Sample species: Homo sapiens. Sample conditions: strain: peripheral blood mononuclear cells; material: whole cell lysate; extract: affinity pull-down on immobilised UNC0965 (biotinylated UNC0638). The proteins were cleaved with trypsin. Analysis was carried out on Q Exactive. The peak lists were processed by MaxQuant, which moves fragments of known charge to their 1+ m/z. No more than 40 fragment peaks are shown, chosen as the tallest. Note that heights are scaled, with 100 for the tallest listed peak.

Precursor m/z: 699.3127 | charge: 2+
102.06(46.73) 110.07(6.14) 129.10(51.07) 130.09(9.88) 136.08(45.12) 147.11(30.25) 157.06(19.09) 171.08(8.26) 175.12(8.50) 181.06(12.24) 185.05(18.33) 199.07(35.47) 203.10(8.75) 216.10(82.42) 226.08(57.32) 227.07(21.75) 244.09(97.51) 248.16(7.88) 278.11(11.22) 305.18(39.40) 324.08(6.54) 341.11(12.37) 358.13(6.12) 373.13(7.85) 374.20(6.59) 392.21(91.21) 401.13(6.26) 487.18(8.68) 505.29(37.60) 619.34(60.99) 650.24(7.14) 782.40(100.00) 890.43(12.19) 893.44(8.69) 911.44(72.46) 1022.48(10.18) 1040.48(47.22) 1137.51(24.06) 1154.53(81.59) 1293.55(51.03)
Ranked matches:
- NENEEYNLSGTK [near certain, 99%]
PTMs: none | Molecular formula: C57H88N16O25 | Precursor error: +0.1 ppm | Explained intensity: 84% | Bond coverage: 10 of 11 | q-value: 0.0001 | Neutral mass: 1396.611 Da
Fragment ions: 147.11 y1 | 248.16 y2 | 305.18 y3 | 392.21 y4 | 505.29 y5 | 619.34 y6 | 782.40 y7 | 911.44 y8 | 1040.48 y9 | 1154.53 y10 | 244.09 b2 | 358.13 b3 | 487.18 b4 | 129.10 y1-H2O | 130.09 y1-NH3 | 374.20 y4-H2O | 893.44 y8-H2O | 1022.48 y9-H2O | 1137.51 y10-NH3 | 226.08 b2-H2O | 227.07 b2-NH3 | 341.11 b3-NH3 | 216.10 a2 | 278.11 int. YN | 373.13 int. ENE | 102.06 Imm-E | 136.08 Imm-Y